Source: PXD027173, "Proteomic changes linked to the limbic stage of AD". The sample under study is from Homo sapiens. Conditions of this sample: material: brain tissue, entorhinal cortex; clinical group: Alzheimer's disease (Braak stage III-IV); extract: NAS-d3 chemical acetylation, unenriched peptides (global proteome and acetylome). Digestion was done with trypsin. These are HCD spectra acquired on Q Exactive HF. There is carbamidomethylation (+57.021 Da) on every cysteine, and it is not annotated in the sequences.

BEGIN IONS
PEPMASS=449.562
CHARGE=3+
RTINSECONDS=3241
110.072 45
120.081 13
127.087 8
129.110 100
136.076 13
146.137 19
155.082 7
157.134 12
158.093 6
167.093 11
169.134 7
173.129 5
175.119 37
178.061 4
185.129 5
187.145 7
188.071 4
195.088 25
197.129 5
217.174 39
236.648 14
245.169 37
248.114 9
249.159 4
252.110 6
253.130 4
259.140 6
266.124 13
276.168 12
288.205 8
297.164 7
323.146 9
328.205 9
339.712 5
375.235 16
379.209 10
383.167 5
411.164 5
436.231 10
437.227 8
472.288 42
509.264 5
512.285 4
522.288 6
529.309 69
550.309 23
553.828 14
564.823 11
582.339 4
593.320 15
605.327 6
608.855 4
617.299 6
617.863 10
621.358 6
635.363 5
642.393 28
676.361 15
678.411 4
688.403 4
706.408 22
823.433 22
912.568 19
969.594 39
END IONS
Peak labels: {"175.119": "y1", "288.205": "y2", "605.327": "y5", "676.361": "y6", "823.433": "y7", "509.264": "y9^2+", "617.299": "y11^2+", "158.093": "y1-17", "173.129": "a2", "110.072": "immonium H", "120.081": "immonium F"}
Candidates, best first:
- ISEGHFASETIR (prob. 0.95)
Calculated mass: 1345.6626 Da | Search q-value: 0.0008 | Observed mass: 1345.664 Da | Peptide ends: one end was not made by the enzyme